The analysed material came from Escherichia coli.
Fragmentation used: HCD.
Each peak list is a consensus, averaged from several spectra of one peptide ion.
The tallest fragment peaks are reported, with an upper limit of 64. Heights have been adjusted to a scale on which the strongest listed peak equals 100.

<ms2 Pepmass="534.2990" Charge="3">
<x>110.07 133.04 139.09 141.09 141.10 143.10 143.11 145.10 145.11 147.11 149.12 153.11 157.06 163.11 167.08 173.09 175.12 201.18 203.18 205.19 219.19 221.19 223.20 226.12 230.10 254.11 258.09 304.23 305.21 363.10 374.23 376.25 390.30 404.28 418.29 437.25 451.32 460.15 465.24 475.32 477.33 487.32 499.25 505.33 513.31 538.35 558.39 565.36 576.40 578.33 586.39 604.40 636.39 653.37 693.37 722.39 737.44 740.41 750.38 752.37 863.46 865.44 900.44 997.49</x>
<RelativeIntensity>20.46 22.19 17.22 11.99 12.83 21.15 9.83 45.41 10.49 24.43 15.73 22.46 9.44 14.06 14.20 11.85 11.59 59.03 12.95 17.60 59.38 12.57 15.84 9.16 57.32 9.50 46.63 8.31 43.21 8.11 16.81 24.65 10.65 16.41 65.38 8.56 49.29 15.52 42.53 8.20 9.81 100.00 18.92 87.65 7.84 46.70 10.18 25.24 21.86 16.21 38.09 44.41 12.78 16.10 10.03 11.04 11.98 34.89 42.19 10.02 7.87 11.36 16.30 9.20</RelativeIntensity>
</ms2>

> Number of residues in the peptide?
A total of 9 residues.

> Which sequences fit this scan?
(itraq8)-LSVPC(cam)SDSK(itraq8) (confidence 99%)

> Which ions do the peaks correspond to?
Imm-C(cam) at 133.04, cleaved tag at 305.21, internal C(cam)SD at 363.10, a_1 at 390.30, b_1 at 418.29, y_1 at 451.32, internal PC(cam)SD at 460.15, a_2 at 477.33, b_2-H2O at 487.32, y_6++ at 499.25, b_2 at 505.33, y_2 at 538.35, a_3 at 576.40, b_3-H2O at 586.39, b_3 at 604.40, y_3 at 653.37, y_4-H2O at 722.39, y_4 at 740.41, y_5 at 900.44, y_6 at 997.49

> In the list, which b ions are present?
b1, b2 and b3.

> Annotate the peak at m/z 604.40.
m/z 604.40 is b_3: the first 3 residues (LSV), charge 1+.

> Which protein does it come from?
Chaperonin GroEL (groEL, P0A6F5), residues 134 to 142.

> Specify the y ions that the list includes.
y1, y2, y3, y4, y5 and y6.